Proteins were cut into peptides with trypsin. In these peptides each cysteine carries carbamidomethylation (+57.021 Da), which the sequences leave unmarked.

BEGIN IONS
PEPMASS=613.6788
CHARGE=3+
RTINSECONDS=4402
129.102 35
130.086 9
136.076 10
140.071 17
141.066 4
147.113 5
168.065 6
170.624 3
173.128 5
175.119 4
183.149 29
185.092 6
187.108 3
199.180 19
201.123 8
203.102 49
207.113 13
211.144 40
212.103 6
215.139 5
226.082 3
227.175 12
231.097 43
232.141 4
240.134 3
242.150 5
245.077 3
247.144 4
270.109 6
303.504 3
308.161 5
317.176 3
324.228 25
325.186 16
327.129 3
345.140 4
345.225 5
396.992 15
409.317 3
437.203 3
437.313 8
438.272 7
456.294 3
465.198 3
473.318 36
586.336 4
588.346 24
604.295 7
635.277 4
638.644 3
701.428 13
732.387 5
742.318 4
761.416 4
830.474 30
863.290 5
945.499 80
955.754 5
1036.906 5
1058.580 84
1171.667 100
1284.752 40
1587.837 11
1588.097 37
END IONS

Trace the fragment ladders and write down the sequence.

The precursor is at m/z 613.6788, its charge is 3+, and its neutral mass is 1838.015 Da.

The y series is read from the C-terminus and starts from water plus a proton (19.018):
y1 175.119: +156.101 = R
y2 232.141: +57.022 = G
y3 345.225: +113.084 = L/I
y4 473.318: +128.093 = K
y5 588.346: +115.028 = D
y6 701.428: +113.082 = L/I
y7 830.474: +129.046 = E
y8 945.499: +115.025 = D
y9 1058.580: +113.081 = L/I
y10 1171.667: +113.087 = L/I
y11 1284.752: +113.085 = L/I
From the last y ion to the intact peptide (MH+): 554.27 = a gap of unknown composition

Here is the b series, read from the N-terminus and starting from a proton (1.007):
b2 231.097: +230.090 = a gap consistent with E + T, or M + V
b3 345.140: +114.043 = N

The complement of y 1284.752 lies 210.14 from b 345.140: a gap consistent with L/I + P

These steps get as far as <230.090>N<210.14>LLLDELDKLGR, leaving the gaps open. L = Leu or Ile.

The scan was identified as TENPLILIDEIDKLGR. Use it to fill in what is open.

230.090: TE, 230.090 by calculation
210.14: PL, 210.137 by calculation
Peptide mass: 1838.015 Da (calculated).

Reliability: very strong
Peak identities:
175.119 y1
183.149 int(PL-28)
199.180 int(LI-28)
203.102 a2
211.144 int(PL)
212.103 int(NP)
227.175 int(LI)
231.097 b2
232.141 y2
245.077 int(DE)
324.228 int(PLI)
325.186 int(NPL)
327.129 b3-18
345.140 b3
345.225 y3
437.313 int(PLIL)
438.272 int(NPLI)
456.294 y4-17
473.318 y4
586.336 y10^2
588.346 y5
701.428 y6
830.474 y7
945.499 y8
1058.580 y9
1171.667 y10
1284.752 y11